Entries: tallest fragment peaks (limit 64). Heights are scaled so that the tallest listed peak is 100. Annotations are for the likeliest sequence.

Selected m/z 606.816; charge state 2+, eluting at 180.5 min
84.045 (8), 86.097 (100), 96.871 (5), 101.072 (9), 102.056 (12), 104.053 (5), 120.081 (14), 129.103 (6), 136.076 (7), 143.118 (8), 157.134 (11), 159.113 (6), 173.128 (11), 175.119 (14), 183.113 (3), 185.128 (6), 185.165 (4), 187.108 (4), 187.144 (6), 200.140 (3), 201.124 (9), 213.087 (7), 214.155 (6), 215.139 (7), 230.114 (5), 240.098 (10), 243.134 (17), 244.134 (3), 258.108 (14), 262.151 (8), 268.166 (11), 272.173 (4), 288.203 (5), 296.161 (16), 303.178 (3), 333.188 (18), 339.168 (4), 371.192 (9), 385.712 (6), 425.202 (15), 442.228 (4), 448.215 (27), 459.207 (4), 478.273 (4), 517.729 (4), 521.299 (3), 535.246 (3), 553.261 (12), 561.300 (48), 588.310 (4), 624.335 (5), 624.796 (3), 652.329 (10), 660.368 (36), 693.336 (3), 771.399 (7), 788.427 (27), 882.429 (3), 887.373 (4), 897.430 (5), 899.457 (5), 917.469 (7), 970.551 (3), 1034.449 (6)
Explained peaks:
175.12	y_1+
262.15	y_2+
333.19	y_3+
448.22	y_4+
561.30	y_5+
660.37	y_6+
788.43	y_7+
917.47	y_8+
296.16	b_3+
425.20	b_4+
553.26	b_5+
652.33	b_6+
771.40	y_7-NH3+
385.71	y_7-H2O++
899.46	y_8-H2O+
535.25	b_5-H2O+
84.05	a_1+
268.17	a_3+
624.34	a_6+
157.13	int. AL-CO
185.13	int. AL
215.14	int. LE-CO
230.11	int. EQ-CO
240.10	int. EQ-H2O
243.13	int. LE
258.11	int. EQ
371.19	int. LEQ
442.23	int. ALEQ
86.10	immonium L/I
101.07	immonium Q
102.06	immonium E
Suggested sequence: [Gln->pyro-Glu]-QALEQVLDASR, probability 0.99
Mods: cyclisation to pyroglutamate on the N-terminus | Formula: C51H85N15O19 | Monoisotopic mass: 1211.6146 Da | Explained intensity: 74% | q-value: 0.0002 | Measured neutral mass: 1211.617 Da | Stretches of unproven order: Q1-L3

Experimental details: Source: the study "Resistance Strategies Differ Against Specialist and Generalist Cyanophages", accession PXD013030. The sample: organism: Synechococcus; treatment: cyanophage infection. The protease used was trypsin. Spectra were recorded on Q Exactive using HCD fragmentation.